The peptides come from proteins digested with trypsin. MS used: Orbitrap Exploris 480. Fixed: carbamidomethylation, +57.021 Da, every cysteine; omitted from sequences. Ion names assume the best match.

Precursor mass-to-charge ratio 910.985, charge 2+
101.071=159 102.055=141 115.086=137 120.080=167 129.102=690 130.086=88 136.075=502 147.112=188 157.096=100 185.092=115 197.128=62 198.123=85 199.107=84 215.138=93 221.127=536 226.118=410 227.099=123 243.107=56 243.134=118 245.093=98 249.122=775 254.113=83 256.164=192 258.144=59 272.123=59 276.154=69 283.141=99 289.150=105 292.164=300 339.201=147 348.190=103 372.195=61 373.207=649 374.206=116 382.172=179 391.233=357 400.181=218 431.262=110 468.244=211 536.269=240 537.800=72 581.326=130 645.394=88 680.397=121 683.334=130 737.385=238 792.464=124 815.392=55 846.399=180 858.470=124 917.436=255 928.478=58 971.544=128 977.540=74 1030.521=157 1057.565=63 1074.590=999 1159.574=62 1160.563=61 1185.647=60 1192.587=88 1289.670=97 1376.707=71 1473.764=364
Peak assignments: y1 (147.112), y4 (431.262), y6 (645.394), y7 (792.464), y9 (977.540), y10 (1074.590), y10++ (537.800), y12 (1289.670), y13 (1376.707), y14 (1473.764), y14++ (737.385), b2 (249.122), b3 (348.190), y1-H2O (129.102), y1-NH3 (130.086), y10-NH3 (1057.565), a2 (221.127), internal PSS-H2O (254.113), internal PSS (272.123), internal QPG (283.141), internal PSSQ (400.181), imm. Q (101.071), imm. F (120.080)
Suggested sequence: TFVPSSQPGQFTLGNIK, probability 99%
Modifications: none | Chemical formula: C83H129N21O25 | Intensity explained: 46% | Cleavages seen: 10 of 16 | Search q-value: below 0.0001